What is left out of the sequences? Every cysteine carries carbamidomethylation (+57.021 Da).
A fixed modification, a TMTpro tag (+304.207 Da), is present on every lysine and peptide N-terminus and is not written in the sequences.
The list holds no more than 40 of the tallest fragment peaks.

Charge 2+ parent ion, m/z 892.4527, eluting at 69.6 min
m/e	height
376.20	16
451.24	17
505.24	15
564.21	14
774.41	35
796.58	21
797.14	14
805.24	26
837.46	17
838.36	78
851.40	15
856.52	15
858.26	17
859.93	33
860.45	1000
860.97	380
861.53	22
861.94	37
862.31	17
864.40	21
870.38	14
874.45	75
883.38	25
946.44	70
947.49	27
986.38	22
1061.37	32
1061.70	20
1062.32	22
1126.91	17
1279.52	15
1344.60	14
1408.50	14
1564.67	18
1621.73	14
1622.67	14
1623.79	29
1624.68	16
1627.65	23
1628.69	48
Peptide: AEM[Oxidation]ADQTAAWLTR
Confidence: 0.90
Elemental formula: C70[13C]7H123N19[15N]2O25S
Theoretical neutral mass: 1782.8895 Da
Bonds covered: 2 of 12
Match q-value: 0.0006
Assigned peaks:
946.44: y8+
1061.37: y9+ +D
838.36: b5+
883.38: prec-H2O++
947.49: y8+ 13C

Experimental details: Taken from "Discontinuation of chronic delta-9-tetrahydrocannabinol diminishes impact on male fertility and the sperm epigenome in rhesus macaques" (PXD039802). Source organism: Macaca mulatta. The proteins were cleaved with trypsin. The peptides were measured on Orbitrap Fusion. Low-resolution MS/MS; allow 0.5 m/z on fragment masses.